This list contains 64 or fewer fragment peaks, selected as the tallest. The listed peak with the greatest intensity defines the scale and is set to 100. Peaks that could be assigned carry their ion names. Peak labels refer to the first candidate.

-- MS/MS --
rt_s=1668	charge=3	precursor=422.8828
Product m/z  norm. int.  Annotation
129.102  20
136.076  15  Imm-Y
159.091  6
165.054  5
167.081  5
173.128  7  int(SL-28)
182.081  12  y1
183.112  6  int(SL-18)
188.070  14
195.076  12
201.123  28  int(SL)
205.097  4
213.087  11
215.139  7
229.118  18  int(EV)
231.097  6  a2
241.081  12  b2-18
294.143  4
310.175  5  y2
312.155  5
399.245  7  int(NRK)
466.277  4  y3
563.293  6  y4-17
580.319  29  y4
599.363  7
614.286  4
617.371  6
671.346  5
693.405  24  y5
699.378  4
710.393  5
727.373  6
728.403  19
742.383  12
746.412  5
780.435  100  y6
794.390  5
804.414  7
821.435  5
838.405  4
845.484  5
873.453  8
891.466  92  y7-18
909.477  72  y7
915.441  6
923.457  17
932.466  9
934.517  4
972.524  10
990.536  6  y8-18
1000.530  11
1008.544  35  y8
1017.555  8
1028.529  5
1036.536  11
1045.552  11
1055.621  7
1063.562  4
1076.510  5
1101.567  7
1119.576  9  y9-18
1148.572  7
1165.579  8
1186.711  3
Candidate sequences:
1. EEVESLNRKY, probability 99%
Mods: none
Formula: C54H87N15O20
Calculated monoisotopic mass: 1265.6252 Da
Backbone bonds with an ion: 8 of 9
Protein match: Integrator complex subunit 7 (INTS7, Q9NVH2)
Location: 757-766
Species: Homo sapiens
Observed mass: 1265.627 Da
Order taken from the database: none

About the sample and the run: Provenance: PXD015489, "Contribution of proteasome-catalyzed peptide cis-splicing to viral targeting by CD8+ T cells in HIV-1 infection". Biological source: Homo sapiens. The sample: strain: C8166; material: T cell line cells; treatment: uninfected; extract: HLA class I-bound peptides (W6/32 immunoprecipitation). Sample preparation did not include digestion with a protease. MS instrument: Orbitrap Fusion Lumos.